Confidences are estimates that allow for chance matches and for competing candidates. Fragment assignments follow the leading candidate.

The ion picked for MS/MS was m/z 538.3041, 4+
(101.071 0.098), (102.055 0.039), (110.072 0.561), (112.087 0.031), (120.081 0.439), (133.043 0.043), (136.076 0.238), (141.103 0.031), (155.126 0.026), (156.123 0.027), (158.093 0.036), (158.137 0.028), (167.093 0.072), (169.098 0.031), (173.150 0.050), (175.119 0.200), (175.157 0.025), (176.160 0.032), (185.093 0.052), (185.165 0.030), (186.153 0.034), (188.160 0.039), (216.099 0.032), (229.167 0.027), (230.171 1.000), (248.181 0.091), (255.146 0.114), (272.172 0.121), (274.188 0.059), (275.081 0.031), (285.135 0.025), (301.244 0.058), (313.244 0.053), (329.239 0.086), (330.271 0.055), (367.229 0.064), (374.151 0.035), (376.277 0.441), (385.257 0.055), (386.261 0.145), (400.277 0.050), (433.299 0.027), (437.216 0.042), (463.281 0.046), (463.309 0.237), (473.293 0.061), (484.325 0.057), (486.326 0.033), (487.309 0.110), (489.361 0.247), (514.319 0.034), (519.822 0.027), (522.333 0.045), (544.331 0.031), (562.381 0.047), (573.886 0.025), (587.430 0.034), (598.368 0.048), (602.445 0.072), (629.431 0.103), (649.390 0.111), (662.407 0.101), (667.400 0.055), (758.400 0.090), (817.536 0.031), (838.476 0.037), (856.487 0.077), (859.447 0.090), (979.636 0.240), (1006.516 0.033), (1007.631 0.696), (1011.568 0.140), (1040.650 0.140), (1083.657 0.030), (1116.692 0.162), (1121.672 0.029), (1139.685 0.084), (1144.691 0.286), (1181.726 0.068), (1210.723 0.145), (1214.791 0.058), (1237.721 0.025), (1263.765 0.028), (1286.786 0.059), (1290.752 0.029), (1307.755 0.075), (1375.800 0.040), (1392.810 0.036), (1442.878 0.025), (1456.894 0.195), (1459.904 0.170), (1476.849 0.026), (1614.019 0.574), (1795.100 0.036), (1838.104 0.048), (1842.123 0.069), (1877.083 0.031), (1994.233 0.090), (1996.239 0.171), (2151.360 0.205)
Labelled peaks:
- y1, 175.119
- y2, 272.172
- y3, 385.257
- y4, 484.325
- y5, 598.368
- y6, 758.400
- y7, 859.447
- y8, 1006.516
- b1, 329.239
- b2, 400.277
- b3, 487.309
- b5, 1007.631
- b6, 1144.691
- b8, 1392.810
- y1-NH3, 158.093
- y2-NH3, 255.146
- a1, 301.244
- a5, 979.636
- a6, 1116.692
- int(C(cam)NV), 374.151
- imm(H), 110.072
- imm(R-NH3), 112.087
- imm(F), 120.081
- imm(C(cam)), 133.043
- imm(Y), 136.076
- whole tag, 230.171
Suggested sequence: (tmt)-VASYK(tmt)HFTC(cam)NVLPR (0.99)
Modified residues: a TMT 6/10/11-plex tag on the N-terminus, a TMT 6/10/11-plex tag on K5 and carbamidomethylation on C9
Chemical formula: C92[13C]8H158N24[15N]2O24S
Monoisotopic mass: 2149.1872 Da
Organism: Homo sapiens
Observed mass: 2149.187 Da
Residues whose order the peaks leave open: Y4-K5

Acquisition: The sample derives from Homo sapiens. Sample details: strain: iPSC line with NKX2-1 GFP and SFTPC tdTomato reporters; material: iPSC-derived alveolar epithelial type 2 cells; genotype: doxycycline-inducible KRAS G12D in AAVS1; extract: whole proteome; tmt mix: doxycycline vs vehicle. Digestion protease: trypsin. The mass spectrometer used for acquisition was Q Exactive HF-X. These are deconvoluted peaks, so an ion of higher charge, the precursor included, can appear at its 1+ m/z.